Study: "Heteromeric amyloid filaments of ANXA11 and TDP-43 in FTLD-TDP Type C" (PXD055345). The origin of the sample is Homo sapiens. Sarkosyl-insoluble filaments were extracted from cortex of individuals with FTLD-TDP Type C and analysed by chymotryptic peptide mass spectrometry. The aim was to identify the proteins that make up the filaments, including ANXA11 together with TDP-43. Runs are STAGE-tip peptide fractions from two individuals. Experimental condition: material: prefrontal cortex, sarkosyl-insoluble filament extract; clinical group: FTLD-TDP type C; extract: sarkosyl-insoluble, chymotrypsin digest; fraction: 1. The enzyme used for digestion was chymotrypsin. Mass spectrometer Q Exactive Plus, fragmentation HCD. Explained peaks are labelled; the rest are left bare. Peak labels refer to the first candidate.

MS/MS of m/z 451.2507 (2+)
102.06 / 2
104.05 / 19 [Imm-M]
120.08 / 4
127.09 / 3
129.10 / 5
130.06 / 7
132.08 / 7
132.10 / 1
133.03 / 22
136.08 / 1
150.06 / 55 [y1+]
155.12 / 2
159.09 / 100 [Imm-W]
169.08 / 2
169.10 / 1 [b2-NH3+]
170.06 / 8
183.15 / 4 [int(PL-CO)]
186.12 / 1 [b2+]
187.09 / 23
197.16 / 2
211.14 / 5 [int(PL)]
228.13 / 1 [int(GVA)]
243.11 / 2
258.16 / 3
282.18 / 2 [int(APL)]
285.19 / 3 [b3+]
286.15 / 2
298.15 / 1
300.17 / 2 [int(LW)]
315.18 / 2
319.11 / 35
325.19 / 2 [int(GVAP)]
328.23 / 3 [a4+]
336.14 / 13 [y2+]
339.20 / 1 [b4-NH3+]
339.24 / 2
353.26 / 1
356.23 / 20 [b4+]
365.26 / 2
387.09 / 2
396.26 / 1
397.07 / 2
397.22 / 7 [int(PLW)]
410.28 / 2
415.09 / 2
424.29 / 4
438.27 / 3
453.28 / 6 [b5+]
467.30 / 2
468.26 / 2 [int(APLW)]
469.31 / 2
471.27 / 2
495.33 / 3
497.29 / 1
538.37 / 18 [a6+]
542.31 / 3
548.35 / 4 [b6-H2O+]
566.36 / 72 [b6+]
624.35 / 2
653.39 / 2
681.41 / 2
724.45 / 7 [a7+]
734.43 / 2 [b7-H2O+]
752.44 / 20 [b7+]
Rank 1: KGVAPLWM (99%)
Mods: none; Calculated monoisotopic mass: 900.4891 Da; Precursor error: -2.5 ppm; Matched intensity: 68%; Protein match: Solute carrier family 25 member 3 (SLC25A3, Q00325); Location: 218-225; Taxon: Homo sapiens; Termini: one end was not made by the enzyme; Order not shown by the fragments: K1-G2